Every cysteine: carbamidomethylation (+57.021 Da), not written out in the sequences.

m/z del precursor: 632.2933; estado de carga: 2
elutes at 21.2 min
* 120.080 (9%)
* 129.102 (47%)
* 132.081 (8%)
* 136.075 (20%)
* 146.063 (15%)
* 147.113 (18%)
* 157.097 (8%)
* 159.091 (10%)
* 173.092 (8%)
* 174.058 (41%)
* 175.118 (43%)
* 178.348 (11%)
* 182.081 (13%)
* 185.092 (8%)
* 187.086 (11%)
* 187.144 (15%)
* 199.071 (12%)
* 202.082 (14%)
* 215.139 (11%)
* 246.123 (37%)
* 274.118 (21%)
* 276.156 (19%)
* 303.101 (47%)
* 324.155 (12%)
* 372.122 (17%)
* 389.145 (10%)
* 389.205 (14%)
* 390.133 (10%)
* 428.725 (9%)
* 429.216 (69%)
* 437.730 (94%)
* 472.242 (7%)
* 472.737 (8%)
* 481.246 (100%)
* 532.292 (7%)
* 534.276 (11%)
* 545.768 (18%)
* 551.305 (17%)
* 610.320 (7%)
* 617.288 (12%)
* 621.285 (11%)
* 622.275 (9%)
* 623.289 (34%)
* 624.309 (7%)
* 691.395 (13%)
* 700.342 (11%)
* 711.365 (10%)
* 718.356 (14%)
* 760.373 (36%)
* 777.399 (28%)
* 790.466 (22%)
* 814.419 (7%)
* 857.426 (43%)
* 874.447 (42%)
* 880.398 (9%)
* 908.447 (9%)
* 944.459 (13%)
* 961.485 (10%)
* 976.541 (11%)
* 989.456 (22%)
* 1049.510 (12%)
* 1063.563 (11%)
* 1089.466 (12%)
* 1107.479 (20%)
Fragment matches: y1 (175.118) | y4 (551.305) | y6 (777.399) | y6^2 (389.205) | y7 (874.447) | y7^2 (437.730) | y8 (961.485) | y8^2 (481.246) | y9^2 (545.768) | b1 (174.058) | b2 (303.101) | b3 (390.133) | b9 (1089.466) | y4-17 (534.276) | y6-17 (760.373) | y7-17 (857.426) | y7-18^2 (428.725) | y7-17^2 (429.216) | y8-17 (944.459) | y8-18^2 (472.242) | y8-17^2 (472.737) | b3-18 (372.122) | a1 (146.063) | prec-18^2 (623.289) | SP-28 internal (157.097) | SP internal (185.092) | PPE internal (324.155) | PPEGYR internal (700.342) | immonium Y (136.075)
Putative peptide: [+42.0106]-MESPPEGYRR
Match probability: 99%
PTMs: acetylation on the N-terminus
Molecular formula: C53H82N16O18S
Calculated mass: 1262.5714 Da
Mass error: +0.5 ppm
Matched intensity: 62%
Bond coverage: 6 of 9
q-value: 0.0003
Order not fixed by the main ion series: P5-E6, G7-R9

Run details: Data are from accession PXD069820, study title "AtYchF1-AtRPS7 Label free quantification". Taxon: Arabidopsis thaliana. The sample: material: whole seedlings; time: 11 days old. enzyme=trypsin. The instrument was Orbitrap Fusion Lumos, and the fragmentation method was HCD.